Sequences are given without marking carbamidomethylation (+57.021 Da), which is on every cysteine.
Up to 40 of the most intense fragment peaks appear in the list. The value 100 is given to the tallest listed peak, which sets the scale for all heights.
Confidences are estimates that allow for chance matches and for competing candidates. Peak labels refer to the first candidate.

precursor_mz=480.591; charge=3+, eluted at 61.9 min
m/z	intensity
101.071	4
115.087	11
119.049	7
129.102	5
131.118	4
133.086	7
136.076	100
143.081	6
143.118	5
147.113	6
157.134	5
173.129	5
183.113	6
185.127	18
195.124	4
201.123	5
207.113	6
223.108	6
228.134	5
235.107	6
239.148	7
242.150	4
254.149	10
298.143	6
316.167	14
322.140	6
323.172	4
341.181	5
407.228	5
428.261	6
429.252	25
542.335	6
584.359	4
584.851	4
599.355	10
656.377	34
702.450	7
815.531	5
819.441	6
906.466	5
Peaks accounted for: {"185.127": "y1 +R(+10.01)", "316.167": "y2 +M", "429.252": "y3 +L", "542.335": "y4 +L", "599.355": "y5 +G", "656.377": "y6 +G", "819.441": "y7 +Y", "906.466": "y8 +S", "201.123": "b2 +LS", "183.113": "b2-H2O", "254.149": "b3-H2O", "173.129": "a2", "207.113": "internal AY-CO", "228.134": "internal GGL", "235.107": "internal AY", "322.140": "internal SAY", "136.076": "immonium Y"}
ID: LSAYVSYGGLLMR(+10.01) (secure, 99%)
Mods: a heavy SILAC label on R13
Matched intensity: 67%
From protein: DNA-directed RNA polymerases I, II, and III subunit RPABC3 (POLR2H, P52434)
Protein positions: 112-124
Organism: Homo sapiens
Order not shown by the fragments: L1-S2, A3-V5

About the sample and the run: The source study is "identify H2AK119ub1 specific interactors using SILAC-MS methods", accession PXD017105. Species sampled: Homo sapiens. Conditions of this sample: strain: HEK293T; material: nuclear extract pull-down; extract: mononucleosome pull-down, in-gel digest; bait: H2AK119ub1 mononucleosome and unmodified H2A mononucleosome mixed. Peptides were produced with trypsin as the protease. These are HCD spectra acquired on Q Exactive.